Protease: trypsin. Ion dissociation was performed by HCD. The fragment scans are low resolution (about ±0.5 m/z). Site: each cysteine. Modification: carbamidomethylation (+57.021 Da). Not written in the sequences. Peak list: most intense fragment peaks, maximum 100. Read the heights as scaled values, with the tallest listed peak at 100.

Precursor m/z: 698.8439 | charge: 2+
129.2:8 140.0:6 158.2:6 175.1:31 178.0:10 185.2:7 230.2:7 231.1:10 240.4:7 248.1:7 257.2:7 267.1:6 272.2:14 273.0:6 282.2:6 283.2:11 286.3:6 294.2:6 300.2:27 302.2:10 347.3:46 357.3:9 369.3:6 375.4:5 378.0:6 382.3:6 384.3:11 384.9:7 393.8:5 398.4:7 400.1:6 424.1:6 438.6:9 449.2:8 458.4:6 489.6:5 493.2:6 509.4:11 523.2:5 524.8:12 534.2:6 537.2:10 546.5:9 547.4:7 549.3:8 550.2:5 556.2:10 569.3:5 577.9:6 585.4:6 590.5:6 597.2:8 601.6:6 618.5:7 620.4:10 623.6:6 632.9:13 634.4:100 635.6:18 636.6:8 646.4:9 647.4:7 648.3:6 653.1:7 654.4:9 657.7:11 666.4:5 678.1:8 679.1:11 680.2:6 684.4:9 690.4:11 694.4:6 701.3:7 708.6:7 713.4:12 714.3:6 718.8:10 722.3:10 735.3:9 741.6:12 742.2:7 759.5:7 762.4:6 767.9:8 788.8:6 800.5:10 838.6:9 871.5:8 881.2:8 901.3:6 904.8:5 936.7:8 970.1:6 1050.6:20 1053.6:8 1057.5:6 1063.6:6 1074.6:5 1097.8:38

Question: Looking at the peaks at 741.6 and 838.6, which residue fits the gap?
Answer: Observed difference: 97.0. Matching residue: proline (P). Residue mass: 97.1.

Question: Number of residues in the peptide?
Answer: Its length is 13 residues.

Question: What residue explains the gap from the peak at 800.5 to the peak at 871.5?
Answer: The distance between the peaks is 71.0, which fits the residue mass of alanine (A), 71.0.

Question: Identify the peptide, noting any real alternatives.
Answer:
1. [Acetyl]-TRPEASGPPDATR (0.99)

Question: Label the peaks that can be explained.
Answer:
347.3,y3
1097.8,y11
175.1,y1
300.2,b2
1050.6,b10
272.2,a2
741.6,b7
713.4,y7
509.4,b4-NH3
283.2,b2-NH3
800.5,y8
838.6,b8
684.4,b6
357.3,y7^2
597.2,b5
871.5,y9
158.2,y1-NH3
369.3,a3
714.3,y7 isotope
282.2,b2-H2O
666.4,b6-H2O

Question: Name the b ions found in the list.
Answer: b2, b5, b6, b7, b8 and b10.

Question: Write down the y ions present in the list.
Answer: y1, y3, y7, y8, y9 and y11.